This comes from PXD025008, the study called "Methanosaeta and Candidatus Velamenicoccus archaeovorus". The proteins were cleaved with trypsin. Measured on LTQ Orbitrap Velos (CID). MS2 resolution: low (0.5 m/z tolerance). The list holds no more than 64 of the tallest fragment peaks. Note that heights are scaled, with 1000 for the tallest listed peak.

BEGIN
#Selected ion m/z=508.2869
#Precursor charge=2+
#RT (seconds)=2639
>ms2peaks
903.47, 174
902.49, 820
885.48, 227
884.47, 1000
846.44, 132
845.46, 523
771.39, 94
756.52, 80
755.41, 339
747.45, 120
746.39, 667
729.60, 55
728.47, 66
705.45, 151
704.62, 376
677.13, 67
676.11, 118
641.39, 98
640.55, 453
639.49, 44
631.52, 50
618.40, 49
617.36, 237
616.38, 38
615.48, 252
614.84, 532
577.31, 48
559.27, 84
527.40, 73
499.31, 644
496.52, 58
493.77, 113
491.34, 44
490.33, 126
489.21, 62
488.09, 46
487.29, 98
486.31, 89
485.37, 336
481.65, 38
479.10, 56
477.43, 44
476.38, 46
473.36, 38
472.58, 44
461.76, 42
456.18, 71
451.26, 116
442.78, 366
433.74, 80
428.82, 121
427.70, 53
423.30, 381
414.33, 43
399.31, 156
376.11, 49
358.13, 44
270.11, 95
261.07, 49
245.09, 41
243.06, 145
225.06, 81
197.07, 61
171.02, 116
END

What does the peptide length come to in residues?
Peptide length = 9 residues.

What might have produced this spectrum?
IGVEKLDEI, very strong, 99%

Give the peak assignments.
261.07: y2 | 376.11: y3 | 489.21: y4 | 617.36: y5 | 746.39: y6 | 845.46: y7 | 423.30: y7^2+ | 902.49: y8 | 171.02: b2 | 270.11: b3 | 399.31: b4 | 527.40: b5 | 640.55: b6 | 755.41: b7 | 884.47: b8 | 243.06: y2-H2O | 358.13: y3-H2O | 728.47: y6-H2O | 442.78: b8^2+ or y8-H2O^2+ | 499.31: precursor-H2O^2+ | 618.40: y5 iso1 | 641.39: b6 iso1 | 747.45: y6 iso1 | 756.52: b7 iso1 | 846.44: y7 iso1 | 903.47: y8 iso1

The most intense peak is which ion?
The peak at m/z 884.47 is assigned to b8, which represents the first 8 residues (IGVEKLDE), charge 1+.